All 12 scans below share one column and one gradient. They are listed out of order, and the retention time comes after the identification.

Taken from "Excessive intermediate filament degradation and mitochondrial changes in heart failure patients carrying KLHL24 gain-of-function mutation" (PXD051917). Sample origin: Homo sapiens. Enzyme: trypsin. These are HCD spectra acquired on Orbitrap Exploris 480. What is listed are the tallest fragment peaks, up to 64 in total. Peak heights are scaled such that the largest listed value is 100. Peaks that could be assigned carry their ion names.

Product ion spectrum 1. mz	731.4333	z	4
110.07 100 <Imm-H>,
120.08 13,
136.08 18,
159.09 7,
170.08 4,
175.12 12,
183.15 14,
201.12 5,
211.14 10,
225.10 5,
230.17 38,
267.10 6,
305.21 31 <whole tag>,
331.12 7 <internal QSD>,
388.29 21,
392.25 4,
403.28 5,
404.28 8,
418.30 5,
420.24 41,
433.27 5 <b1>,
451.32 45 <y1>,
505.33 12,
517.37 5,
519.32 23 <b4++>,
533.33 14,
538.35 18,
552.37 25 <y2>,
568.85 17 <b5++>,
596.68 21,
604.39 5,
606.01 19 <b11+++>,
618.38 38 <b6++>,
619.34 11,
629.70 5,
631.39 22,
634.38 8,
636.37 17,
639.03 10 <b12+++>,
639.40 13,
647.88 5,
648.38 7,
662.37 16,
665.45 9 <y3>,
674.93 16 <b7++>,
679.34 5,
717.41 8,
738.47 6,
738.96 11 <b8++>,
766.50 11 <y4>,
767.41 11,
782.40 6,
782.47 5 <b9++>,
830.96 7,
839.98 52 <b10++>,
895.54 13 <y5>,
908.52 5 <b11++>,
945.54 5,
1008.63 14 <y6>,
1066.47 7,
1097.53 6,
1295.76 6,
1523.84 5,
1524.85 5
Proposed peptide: [+304.2071]-QK[+304.2071]GDVVLQSDHVIETLTK[+304.2071], secure
Probable co-eluting peptide: [+304.2071]-SIMMSQDLENVTSK[+304.2071], 3+, precursor 731.06. Ions: 505.33 b2, 538.35 y2, 636.37 b3, 639.40 y3, 738.47 y4, 767.41 b4, 1097.53 b7
Eluted at 101.1 min

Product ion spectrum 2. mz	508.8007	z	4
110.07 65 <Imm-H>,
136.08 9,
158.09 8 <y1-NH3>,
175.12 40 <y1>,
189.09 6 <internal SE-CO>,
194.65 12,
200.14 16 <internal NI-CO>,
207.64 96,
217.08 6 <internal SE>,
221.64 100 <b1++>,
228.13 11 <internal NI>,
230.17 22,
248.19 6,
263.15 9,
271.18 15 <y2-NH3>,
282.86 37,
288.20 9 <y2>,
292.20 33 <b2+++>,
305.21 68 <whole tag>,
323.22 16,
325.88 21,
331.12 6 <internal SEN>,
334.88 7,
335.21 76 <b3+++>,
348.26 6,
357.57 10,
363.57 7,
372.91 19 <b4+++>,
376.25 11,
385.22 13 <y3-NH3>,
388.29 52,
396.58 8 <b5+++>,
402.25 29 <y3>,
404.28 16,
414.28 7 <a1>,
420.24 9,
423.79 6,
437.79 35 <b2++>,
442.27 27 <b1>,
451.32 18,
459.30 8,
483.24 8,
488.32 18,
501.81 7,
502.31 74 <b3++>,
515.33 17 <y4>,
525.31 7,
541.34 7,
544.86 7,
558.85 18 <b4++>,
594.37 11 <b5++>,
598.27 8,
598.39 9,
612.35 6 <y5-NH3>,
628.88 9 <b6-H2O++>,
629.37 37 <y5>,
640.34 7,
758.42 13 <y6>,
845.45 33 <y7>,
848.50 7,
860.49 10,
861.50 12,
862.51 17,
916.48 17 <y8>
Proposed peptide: [+304.2071]-HK[+304.2071]ELASENINLR, secure
Eluted at 68.8 min

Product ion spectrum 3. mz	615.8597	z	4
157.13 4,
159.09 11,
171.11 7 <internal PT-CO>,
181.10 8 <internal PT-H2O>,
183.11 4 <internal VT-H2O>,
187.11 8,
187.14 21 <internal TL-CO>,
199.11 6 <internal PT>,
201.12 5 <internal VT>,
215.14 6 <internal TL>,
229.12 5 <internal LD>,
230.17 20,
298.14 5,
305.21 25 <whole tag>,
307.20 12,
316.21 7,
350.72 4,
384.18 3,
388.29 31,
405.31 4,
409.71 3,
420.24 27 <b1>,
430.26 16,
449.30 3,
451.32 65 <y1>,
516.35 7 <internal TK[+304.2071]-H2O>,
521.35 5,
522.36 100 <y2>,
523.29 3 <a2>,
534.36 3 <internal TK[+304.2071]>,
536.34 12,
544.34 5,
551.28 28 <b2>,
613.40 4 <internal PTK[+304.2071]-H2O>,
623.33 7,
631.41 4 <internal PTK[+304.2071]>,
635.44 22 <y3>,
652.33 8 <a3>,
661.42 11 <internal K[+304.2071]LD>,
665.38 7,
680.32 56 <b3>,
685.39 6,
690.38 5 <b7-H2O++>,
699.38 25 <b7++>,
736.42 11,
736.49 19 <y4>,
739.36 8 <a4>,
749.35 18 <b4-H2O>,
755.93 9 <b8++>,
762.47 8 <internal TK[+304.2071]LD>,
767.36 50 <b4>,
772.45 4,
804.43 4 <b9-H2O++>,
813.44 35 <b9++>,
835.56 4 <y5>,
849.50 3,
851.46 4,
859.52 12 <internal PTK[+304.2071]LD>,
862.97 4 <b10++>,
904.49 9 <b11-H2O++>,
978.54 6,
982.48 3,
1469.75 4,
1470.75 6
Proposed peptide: [+304.2071]-DMESPTK[+304.2071]LDVTLAK[+304.2071], secure
Eluted at 98.4 min

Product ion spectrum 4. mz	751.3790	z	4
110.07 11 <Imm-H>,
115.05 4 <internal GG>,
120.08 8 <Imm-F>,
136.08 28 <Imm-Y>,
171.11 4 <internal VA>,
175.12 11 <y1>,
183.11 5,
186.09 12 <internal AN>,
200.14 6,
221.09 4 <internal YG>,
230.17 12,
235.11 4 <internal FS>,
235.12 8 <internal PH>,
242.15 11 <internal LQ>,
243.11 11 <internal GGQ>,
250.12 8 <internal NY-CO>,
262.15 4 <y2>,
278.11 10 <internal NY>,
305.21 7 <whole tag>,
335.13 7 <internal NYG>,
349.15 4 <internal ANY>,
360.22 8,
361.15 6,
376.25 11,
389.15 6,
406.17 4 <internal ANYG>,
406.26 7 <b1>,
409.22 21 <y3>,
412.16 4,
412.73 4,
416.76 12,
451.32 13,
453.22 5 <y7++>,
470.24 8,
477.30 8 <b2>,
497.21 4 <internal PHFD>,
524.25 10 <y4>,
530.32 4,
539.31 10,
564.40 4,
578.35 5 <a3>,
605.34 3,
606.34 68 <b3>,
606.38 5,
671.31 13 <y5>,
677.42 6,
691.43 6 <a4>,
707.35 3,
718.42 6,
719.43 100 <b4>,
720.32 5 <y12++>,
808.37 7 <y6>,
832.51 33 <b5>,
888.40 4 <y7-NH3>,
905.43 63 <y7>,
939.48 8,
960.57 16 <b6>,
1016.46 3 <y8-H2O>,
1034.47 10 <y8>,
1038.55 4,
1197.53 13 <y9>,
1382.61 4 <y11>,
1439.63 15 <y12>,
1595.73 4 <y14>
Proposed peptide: [+304.2071]-TAELLQVANYGVGGQYEPHFDFSR, secure
Eluted at 118.3 min

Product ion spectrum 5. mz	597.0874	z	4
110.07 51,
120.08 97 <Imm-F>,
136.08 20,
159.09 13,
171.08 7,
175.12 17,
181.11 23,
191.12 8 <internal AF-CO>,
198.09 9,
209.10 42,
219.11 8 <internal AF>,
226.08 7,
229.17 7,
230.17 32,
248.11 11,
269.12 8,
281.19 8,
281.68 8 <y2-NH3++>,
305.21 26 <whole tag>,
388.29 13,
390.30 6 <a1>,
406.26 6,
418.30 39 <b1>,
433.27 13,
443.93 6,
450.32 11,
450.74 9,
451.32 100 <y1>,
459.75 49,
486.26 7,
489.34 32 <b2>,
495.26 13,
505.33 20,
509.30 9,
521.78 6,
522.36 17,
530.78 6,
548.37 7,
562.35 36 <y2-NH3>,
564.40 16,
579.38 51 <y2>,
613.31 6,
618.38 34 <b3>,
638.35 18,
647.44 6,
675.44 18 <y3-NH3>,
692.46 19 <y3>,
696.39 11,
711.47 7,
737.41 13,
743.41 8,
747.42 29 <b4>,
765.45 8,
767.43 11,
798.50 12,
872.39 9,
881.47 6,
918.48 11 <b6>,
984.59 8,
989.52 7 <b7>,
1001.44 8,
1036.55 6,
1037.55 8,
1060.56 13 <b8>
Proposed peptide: [+304.2071]-IAEENGAAFAGGTSLIQK[+304.2071], secure
Eluted at 102.5 min

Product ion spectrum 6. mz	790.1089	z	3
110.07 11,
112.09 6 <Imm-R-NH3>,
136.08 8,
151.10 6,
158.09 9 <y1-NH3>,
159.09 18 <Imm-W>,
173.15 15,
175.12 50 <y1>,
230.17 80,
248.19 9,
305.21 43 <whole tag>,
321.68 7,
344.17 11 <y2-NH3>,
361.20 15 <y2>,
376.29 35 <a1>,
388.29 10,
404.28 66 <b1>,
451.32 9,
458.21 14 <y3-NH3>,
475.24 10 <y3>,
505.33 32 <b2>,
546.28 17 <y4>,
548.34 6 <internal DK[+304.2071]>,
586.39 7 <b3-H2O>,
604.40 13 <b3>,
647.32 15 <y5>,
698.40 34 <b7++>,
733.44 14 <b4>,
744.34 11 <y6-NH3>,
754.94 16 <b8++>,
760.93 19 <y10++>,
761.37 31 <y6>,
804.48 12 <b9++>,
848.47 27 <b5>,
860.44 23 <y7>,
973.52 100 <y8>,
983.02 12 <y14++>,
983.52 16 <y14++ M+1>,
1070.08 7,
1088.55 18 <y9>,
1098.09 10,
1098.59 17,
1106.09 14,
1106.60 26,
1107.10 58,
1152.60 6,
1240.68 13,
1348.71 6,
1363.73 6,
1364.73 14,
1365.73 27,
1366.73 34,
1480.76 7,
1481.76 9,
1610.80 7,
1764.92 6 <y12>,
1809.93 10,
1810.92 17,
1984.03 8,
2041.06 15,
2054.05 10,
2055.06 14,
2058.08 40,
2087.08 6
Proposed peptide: [+304.2071]-VTVEDK[+304.2071]DLVNTANWR, secure
Eluted at 94.8 min

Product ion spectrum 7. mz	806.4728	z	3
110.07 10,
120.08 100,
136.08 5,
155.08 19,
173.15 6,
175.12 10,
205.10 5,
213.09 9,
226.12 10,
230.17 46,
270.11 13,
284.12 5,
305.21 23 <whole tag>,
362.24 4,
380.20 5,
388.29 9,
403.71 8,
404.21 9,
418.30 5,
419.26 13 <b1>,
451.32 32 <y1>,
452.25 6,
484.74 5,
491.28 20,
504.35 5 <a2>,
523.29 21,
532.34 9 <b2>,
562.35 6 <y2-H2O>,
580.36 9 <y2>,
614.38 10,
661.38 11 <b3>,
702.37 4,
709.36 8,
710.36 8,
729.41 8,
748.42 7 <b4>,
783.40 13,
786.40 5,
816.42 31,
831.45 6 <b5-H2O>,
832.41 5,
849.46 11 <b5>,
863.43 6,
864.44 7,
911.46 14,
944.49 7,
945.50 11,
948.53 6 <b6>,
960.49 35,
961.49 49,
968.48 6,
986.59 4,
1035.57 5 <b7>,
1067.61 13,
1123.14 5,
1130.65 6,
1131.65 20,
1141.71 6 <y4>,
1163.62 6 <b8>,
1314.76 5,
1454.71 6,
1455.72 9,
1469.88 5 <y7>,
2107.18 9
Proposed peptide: [+304.2071]-NLESTVSQIEK[+304.2071]EK[+304.2071], secure
Eluted at 97.6 min

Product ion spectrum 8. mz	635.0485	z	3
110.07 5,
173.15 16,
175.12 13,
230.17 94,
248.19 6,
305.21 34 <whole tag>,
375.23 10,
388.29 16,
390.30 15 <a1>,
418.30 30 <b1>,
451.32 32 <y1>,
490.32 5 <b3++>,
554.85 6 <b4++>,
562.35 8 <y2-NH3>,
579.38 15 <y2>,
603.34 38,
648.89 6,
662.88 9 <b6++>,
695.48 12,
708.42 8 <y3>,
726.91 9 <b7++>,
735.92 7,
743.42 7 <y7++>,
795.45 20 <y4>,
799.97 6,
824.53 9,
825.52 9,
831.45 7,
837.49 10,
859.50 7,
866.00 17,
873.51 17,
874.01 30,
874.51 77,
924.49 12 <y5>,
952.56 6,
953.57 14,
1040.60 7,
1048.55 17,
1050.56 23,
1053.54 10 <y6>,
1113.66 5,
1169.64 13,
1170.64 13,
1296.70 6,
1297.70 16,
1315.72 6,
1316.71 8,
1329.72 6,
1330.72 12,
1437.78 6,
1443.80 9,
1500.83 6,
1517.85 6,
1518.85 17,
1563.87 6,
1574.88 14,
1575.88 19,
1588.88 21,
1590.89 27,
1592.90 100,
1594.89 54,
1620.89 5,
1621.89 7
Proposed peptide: [+304.2071]-LK[+304.2071]EESEQK[+304.2071], secure
Eluted at 66.0 min

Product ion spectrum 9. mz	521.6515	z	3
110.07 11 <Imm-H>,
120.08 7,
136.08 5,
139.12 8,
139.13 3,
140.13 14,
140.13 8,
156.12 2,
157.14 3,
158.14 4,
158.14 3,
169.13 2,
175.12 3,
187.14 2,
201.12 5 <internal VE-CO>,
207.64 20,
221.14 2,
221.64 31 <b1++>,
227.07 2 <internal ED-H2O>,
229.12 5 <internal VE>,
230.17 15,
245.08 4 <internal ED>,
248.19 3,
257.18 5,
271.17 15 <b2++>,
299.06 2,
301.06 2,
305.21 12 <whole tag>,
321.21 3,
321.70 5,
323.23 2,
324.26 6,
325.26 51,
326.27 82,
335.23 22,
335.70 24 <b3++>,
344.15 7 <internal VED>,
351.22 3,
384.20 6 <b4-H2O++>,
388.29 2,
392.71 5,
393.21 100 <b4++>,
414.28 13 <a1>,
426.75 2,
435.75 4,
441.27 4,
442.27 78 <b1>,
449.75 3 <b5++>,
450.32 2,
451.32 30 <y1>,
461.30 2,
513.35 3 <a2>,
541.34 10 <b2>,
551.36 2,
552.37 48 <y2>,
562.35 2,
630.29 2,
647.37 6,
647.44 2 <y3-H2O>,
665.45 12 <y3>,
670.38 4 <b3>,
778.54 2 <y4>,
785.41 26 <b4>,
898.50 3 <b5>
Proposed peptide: [+304.2071]-HVEDLLTK[+304.2071], secure
Eluted at 84.9 min

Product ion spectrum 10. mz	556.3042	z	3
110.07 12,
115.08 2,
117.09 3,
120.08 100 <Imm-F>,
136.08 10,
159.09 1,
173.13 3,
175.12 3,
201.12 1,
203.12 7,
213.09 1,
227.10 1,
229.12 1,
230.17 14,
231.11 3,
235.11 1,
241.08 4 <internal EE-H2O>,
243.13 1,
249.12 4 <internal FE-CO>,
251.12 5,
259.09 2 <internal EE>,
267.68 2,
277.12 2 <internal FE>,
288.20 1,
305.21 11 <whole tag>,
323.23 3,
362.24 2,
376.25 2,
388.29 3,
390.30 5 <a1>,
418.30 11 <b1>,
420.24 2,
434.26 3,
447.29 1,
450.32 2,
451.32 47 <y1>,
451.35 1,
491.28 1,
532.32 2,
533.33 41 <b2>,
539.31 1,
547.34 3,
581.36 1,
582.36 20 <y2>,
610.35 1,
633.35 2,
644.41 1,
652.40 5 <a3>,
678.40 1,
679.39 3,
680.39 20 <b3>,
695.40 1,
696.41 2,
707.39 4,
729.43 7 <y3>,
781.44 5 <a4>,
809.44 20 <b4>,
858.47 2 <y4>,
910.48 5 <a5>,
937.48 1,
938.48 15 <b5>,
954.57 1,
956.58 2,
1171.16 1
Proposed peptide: [+304.2071]-LDFEEFMK[+304.2071], secure
Eluted at 121.7 min

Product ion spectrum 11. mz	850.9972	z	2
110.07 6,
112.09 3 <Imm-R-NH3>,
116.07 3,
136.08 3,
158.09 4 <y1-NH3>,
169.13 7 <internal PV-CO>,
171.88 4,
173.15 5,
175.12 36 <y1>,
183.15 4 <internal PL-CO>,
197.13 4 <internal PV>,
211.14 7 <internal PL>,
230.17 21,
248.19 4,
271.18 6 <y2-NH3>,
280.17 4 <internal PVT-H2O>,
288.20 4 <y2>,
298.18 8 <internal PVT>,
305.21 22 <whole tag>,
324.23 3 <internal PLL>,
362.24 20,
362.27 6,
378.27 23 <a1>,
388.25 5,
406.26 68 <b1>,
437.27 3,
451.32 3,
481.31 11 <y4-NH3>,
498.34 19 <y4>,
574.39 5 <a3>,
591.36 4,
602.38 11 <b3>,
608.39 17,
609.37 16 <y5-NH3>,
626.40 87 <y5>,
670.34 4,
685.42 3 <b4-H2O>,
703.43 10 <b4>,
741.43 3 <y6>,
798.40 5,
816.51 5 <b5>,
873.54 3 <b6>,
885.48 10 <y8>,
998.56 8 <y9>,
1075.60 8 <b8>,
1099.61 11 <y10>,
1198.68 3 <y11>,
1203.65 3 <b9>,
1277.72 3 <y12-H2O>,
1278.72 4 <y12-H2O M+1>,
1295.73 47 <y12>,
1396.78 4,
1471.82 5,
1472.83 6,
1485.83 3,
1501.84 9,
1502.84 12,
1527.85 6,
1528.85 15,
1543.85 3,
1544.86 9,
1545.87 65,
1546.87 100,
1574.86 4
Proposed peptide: [+304.2071]-TPVTLGSDQPLLR, secure
Eluted at 95.7 min

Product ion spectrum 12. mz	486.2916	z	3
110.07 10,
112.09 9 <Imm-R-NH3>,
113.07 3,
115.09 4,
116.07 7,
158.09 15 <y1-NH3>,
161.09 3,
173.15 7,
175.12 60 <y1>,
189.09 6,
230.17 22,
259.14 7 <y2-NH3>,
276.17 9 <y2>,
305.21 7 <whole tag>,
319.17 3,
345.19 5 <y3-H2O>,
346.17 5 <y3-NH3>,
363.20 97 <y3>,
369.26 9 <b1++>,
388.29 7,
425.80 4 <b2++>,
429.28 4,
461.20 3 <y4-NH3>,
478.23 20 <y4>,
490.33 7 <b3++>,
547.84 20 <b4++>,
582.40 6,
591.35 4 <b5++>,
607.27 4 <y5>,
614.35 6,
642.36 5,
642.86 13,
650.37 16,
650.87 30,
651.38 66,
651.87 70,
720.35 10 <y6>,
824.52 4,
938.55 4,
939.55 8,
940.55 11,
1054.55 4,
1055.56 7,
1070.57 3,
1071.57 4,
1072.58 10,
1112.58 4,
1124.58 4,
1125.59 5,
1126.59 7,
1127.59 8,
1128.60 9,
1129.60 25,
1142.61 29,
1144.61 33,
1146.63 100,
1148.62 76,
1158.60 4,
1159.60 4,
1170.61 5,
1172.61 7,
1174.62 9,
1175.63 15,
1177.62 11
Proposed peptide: [+304.2071]-K[+304.2071]LEDSTR, secure
Eluted at 55.2 min